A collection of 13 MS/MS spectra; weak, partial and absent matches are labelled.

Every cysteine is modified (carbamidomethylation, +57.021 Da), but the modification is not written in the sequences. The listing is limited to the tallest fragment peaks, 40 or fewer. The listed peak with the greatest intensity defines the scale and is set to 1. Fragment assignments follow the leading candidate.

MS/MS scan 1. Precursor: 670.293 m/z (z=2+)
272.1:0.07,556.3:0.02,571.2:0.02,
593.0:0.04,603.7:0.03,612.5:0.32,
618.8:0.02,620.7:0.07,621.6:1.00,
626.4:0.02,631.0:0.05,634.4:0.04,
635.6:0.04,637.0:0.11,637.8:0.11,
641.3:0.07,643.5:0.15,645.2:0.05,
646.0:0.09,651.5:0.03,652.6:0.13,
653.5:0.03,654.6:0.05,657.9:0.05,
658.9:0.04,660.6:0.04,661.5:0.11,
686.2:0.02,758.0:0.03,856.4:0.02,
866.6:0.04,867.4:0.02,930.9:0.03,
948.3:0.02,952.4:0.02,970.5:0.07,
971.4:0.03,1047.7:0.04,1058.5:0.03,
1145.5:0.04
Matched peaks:
* 272.1 = y2
* 1058.5 = y9
* 1145.5 = y10
* 686.2 = b7
* 556.3 = y5-H3PO4
* 1047.7 = y10-H3PO4
* 970.5 = b10-H3PO4
* 621.6 = precursor-H3PO4^2
* 661.5 = precursor-H2O^2
* 971.4 = b10-H3PO4+i
Potential peptides:
1) HGSGFSISQS(ph)PR (0.75)
2) HGSGFSIS(ph)QSPR (0.15)
Too few site-determining ions to place the modification firmly.

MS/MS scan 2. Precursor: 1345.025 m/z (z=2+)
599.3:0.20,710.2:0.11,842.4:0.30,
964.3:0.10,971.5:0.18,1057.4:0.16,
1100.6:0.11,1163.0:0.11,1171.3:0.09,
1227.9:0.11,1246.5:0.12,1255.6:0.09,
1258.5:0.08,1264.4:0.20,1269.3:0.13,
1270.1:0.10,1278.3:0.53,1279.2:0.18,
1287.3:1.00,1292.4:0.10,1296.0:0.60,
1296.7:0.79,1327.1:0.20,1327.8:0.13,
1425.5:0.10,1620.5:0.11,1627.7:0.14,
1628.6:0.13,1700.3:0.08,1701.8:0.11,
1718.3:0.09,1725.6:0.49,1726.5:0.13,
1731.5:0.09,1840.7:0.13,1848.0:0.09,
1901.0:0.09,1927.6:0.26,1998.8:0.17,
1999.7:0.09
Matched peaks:
* 599.3 = y5
* 842.4 = y7
* 971.5 = y8
* 1100.6 = y9
* 1258.5 = y11
* 1425.5 = y12
* 1725.6 = y15
* 1840.7 = y16
* 1927.6 = y17
* 1998.8 = y18
* 1057.4 = y19^2
* 1171.3 = y21^2
* 1227.9 = y22^2
* 1627.7 = y15-H3PO4
* 1246.5 = b12-H2O
* 1620.5 = b16-H3PO4
* 964.3 = y17^2 or b9
* 1296.0 = precursor-H3PO4^2
* 1628.6 = y15-H3PO4+i
* 1726.5 = y15+i
* 1999.7 = y18+i
Potential peptides:
1) SFLLDDASDGNES(ph)GTEEDQSAFM(ox)K (0.95)

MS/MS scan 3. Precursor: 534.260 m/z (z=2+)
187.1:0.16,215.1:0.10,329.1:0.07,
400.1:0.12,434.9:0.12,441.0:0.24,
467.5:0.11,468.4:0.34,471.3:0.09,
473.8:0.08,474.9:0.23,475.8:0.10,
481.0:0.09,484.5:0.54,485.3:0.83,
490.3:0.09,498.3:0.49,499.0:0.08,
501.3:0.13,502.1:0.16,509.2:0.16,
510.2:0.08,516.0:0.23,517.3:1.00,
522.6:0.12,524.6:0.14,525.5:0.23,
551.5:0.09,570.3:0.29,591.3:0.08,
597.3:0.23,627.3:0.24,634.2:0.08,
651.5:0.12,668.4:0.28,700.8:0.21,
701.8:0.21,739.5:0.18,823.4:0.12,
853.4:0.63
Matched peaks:
* 498.3 = y4
* 597.3 = y5
* 668.4 = y6
* 739.5 = y7
* 853.4 = y8
* 215.1 = b2
* 329.1 = b3
* 400.1 = b4
* 471.3 = b5
* 570.3 = b6
* 627.3 = b7
* 823.4 = b9-H3PO4
* 187.1 = a2
* 485.3 = precursor-H3PO4^2
* 525.5 = precursor-H2O^2
Potential peptides:
1) DVNAAVGT(ph)IK (0.99)

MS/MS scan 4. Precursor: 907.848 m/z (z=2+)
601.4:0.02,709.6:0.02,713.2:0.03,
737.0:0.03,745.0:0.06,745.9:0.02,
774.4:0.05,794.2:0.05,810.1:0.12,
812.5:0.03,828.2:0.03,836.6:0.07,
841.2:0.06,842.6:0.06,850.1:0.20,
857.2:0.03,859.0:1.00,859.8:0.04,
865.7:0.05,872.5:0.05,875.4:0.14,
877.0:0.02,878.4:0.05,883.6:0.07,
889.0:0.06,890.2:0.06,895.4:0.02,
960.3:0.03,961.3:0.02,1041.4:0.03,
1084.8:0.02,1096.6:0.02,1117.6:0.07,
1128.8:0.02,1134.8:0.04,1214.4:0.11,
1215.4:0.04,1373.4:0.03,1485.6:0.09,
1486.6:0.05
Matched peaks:
* 774.4 = y6
* 960.3 = y8
* 1214.4 = y10
* 1041.4 = b10
* 828.2 = b9-H3PO4
* 1485.6 = b14-H3PO4
* 859.0 = precursor-H3PO4^2
* 961.3 = y8+i
* 1486.6 = b14-H3PO4+i
Potential peptides:
1) VEASDVS(ph)SADS(ph)DFIGR (0.60)
2) VEASDVSS(ph)ADS(ph)DFIGR (0.35)
Too few site-determining ions to place the modification firmly.

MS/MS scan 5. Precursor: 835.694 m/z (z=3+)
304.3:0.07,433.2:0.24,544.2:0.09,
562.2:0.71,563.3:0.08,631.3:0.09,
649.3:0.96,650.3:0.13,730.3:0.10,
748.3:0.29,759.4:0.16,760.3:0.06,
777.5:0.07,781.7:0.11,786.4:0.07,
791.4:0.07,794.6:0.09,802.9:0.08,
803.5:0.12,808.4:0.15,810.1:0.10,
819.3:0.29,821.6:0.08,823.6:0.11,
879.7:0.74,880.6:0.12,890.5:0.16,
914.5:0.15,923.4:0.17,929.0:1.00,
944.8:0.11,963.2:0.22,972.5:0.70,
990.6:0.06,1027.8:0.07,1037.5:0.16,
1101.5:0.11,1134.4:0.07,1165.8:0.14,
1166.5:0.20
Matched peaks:
* 304.3 = y2
* 433.2 = y3
* 562.2 = y4
* 649.3 = y5
* 748.3 = y6
* 819.3 = y7
* 890.5 = y8
* 1037.5 = y9
* 944.8 = y18^2
* 1134.4 = y21^2
* 808.4 = b15^2
* 879.7 = b17^2
* 929.0 = b18^2
* 972.5 = b19^2
* 1101.5 = b21^2
* 1165.8 = b22^2
* 544.2 = y4-H2O
* 631.3 = y5-H2O
* 759.4 = b15-H3PO4^2
* 923.4 = b19-H3PO4^2
* 1027.8 = b20-H2O^2
* 730.3 = b7-H3PO4 or y6-H2O
* 563.3 = y4+i
Potential peptides:
1) S(ph)APTT(ph)PINQNAAAAFAAVSEEER (0.65)
2) S(ph)APT(ph)TPINQNAAAAFAAVSEEER (0.15)
3) SAPT(ph)T(ph)PINQNAAAAFAAVSEEER (0.15)
Too few site-determining ions to place the modification firmly.

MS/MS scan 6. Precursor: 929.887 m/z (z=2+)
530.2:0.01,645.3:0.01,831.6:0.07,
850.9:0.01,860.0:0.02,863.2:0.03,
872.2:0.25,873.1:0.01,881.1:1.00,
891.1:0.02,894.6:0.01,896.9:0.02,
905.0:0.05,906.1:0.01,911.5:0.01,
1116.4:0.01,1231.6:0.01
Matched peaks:
* 530.2 = b4-H3PO4
* 645.3 = b5-H3PO4
* 881.1 = precursor-H3PO4^2
Potential peptides:
1) (ac)-S(ph)FRDDNEEARNDLR (0.60)

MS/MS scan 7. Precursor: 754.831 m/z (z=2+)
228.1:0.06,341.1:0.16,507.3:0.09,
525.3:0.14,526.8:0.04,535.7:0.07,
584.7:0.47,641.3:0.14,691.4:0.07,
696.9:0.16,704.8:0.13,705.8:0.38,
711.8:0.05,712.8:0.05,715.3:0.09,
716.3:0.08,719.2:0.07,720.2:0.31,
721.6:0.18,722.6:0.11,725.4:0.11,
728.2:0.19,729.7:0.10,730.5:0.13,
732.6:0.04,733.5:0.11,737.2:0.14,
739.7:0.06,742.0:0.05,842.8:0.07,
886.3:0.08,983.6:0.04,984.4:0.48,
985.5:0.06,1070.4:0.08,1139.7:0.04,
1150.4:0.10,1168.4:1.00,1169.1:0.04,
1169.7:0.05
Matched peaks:
* 720.2 = y6
* 984.4 = y8
* 1168.4 = y10
* 584.7 = y10^2
* 641.3 = y11^2
* 228.1 = b2
* 525.3 = b5
* 1150.4 = y10-H2O
* 535.7 = y10-H3PO4^2
* 507.3 = b5-H2O
* 691.4 = b7-H3PO4
* 341.1 = y3-H3PO4 or b3
* 1070.4 = b10 or y10-H3PO4
* 705.8 = precursor-H3PO4^2
* 985.5 = y8+i
Potential peptides:
1) INIPSPS(ph)PPSS(ph)PR (0.65)
2) INIPSPS(ph)PPS(ph)SPR (0.25)
3) INIPS(ph)PSPPSS(ph)PR (0.05)
Too few site-determining ions to place the modification firmly.

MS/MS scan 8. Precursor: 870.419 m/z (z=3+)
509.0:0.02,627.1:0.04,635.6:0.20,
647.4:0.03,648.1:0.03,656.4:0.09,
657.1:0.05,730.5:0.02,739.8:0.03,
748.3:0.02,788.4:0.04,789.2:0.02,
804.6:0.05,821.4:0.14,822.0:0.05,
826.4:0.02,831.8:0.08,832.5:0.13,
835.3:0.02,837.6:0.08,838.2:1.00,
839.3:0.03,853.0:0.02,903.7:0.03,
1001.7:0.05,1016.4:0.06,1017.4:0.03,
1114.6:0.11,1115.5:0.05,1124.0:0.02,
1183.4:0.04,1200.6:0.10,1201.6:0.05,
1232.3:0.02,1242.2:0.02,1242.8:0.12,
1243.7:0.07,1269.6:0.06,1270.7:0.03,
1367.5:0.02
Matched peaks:
* 804.6 = y7
* 1016.4 = y9
* 509.0 = y9^2
* 1200.6 = y11
* 1367.5 = y12
* 730.5 = b6
* 1001.7 = b9
* 1114.6 = b10
* 1242.8 = b11
* 903.7 = b16^2
* 1232.3 = b22^2
* 1269.6 = y12-H3PO4
* 635.6 = y12-H3PO4^2
* 656.4 = b12-H3PO4^2
* 1183.4 = b22-H3PO4^2
* 838.2 = precursor-H3PO4^3
* 1017.4 = y9+i
* 1115.5 = b10+i
* 1201.6 = y11+i
* 1243.7 = b11+i
* 1270.7 = y12-H3PO4+i
Potential peptides:
1) TRETLESALLKS(ph)PSPDNNNVSEK (0.80)
2) TRETLESALLKSPS(ph)PDNNNVSEK (0.10)
Too few site-determining ions to place the modification firmly.

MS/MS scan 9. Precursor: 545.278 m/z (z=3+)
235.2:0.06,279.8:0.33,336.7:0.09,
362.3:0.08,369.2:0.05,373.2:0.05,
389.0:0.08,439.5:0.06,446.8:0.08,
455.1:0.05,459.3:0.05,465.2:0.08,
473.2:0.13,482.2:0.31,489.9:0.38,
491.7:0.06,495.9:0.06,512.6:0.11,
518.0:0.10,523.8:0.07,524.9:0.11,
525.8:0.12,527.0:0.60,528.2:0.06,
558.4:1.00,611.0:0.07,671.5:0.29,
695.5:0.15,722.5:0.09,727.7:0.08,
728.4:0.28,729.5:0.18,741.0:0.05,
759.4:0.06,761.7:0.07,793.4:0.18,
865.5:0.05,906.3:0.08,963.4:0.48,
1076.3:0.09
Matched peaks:
* 362.3 = y4
* 558.4 = y6
* 279.8 = y6^2
* 671.5 = y7
* 336.7 = y7^2
* 728.4 = y8
* 793.4 = b8
* 906.3 = b9
* 963.4 = b10
* 482.2 = b10^2
* 1076.3 = b11
* 611.0 = y14-H2O^2
* 865.5 = b10-H3PO4
* 473.2 = b10-H2O^2
* 489.9 = b11-H3PO4^2
* 465.2 = a4
* 695.5 = b16-H3PO4^2 or b8-H3PO4
Potential peptides:
1) DIS(ph)PTAAGLGLPVTGGK (0.80)
2) DISPT(ph)AAGLGLPVTGGK (0.10)
Too few site-determining ions to place the modification firmly.

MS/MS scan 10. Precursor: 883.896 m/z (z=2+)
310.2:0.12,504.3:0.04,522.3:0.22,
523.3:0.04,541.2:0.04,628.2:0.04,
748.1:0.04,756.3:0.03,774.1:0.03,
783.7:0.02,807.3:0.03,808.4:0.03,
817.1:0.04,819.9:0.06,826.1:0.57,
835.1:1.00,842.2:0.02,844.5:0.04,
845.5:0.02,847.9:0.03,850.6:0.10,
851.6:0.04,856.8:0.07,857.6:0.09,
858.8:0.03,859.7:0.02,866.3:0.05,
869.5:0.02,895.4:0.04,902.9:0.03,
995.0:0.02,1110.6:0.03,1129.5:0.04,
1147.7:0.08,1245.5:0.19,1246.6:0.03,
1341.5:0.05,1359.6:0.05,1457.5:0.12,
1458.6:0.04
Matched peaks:
* 310.2 = y2
* 522.3 = y4
* 895.4 = y7
* 1110.6 = y9
* 1245.5 = b11
* 1457.5 = b13
* 1147.7 = b11-H3PO4
* 1359.6 = b13-H3PO4
* 835.1 = precursor-H3PO4^2
* 523.3 = y4+i
* 1246.6 = b11+i
* 1458.6 = b13+i
Potential peptides:
1) SSS(ph)SDLSKPYIPDYK (0.30)
2) SSSS(ph)DLSKPYIPDYK (0.25)
3) S(ph)SSSDLSKPYIPDYK (0.20)
4) SS(ph)SSDLSKPYIPDYK (0.05)
Too few site-determining ions to place the modification firmly.

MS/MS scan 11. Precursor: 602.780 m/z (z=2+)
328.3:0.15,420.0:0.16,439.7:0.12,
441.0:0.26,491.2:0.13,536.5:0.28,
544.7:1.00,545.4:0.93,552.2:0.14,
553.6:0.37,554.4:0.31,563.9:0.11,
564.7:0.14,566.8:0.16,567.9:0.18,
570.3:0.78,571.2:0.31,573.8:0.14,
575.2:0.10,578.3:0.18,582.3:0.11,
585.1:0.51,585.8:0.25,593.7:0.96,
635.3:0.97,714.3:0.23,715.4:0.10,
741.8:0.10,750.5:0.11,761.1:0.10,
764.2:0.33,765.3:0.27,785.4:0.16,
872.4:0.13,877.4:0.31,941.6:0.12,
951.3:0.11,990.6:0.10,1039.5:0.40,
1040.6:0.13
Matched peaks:
* 420.0 = y3
* 491.2 = y4
* 578.3 = y5
* 635.3 = y6
* 764.2 = y7
* 877.4 = y8
* 990.6 = y9
* 328.3 = b3
* 570.3 = b5
* 714.3 = b7
* 785.4 = b8
* 872.4 = b9
* 1039.5 = b10
* 552.2 = b5-H2O
* 941.6 = b10-H3PO4
* 553.6 = precursor-H3PO4^2
* 593.7 = precursor-H2O^2
* 571.2 = b5+i
* 715.4 = b7+i
* 1040.6 = b10+i
Potential peptides:
1) TILLEGSASS(ph)F (0.65)
2) TILLEGSAS(ph)SF (0.30)
Too few site-determining ions to place the modification firmly.

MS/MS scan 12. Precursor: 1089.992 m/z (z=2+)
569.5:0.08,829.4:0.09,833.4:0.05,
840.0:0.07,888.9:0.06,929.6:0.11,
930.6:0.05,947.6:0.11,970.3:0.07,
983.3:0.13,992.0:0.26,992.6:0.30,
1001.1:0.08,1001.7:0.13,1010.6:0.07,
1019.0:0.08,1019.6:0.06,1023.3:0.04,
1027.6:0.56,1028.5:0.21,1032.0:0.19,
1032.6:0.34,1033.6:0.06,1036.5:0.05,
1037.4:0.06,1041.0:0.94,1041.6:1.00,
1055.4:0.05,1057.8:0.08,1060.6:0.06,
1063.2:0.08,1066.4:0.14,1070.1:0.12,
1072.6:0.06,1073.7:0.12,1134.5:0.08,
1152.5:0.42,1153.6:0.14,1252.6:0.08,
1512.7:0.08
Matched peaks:
* 569.5 = y5
* 833.4 = y7
* 1027.6 = y9
* 1252.6 = y11
* 1152.5 = b10
* 929.6 = y9-H3PO4
* 1010.6 = y9-NH3
* 1057.8 = y10-H3PO4
* 840.0 = y15-H3PO4^2
* 829.4 = b8-H3PO4
* 1134.5 = b10-H2O
* 1512.7 = b14-H3PO4
* 1041.0 = precursor-H3PO4^2
* 1028.5 = y9+i
* 1153.6 = b10+i
Potential peptides:
1) (ac)-ASSDKQTS(ph)PKPPPS(ph)PSPLR (0.75)
2) (ac)-ASSDKQTS(ph)PKPPPSPS(ph)PLR (0.05)
Too few site-determining ions to place the modification firmly.
Protein's organism: Arabidopsis thaliana

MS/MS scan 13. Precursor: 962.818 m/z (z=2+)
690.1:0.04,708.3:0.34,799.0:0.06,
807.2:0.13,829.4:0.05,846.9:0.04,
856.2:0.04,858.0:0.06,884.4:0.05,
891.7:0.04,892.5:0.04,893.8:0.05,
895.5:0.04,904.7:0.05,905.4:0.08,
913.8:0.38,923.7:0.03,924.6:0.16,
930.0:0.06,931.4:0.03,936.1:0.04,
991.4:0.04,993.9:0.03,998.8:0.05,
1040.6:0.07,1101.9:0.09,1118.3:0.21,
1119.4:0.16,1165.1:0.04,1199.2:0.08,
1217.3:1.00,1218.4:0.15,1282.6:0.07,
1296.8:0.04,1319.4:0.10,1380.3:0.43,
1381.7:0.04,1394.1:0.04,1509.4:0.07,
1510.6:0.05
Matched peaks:
* 708.3 = y5
* 807.2 = y6
* 936.1 = y7
* 1319.4 = y10
* 1118.3 = b9
* 1217.3 = b10
* 1380.3 = b11
* 1509.4 = b12
* 690.1 = y5-H2O
* 1282.6 = b11-H3PO4
* 913.8 = precursor-H3PO4^2
* 1218.4 = b10+i
Potential peptides:
1) TFDELS(ph)DTEVYEDS(ph)D (0.65)
2) T(ph)FDELSDTEVYEDS(ph)D (0.15)
3) TFDELSDT(ph)EVYEDS(ph)D (0.05)
Too few site-determining ions to place the modification firmly.
Protein's organism: Arabidopsis thaliana

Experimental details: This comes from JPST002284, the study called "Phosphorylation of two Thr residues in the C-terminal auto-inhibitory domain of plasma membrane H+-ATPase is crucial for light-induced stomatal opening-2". The biological source of the sample is Arabidopsis thaliana. Guard cell protoplasts, TCA precipitation, urea lysis, reduction/alkylation, Lys-C/trypsin digestion, HAMMOC titania phosphopeptide enrichment, nanoLC C18 (80 min gradient), LTQ-Orbitrap DDA. The enzyme used for digestion was trypsin. The spectra were recorded on LTQ Orbitrap. MS2 resolution: low (0.5 m/z tolerance).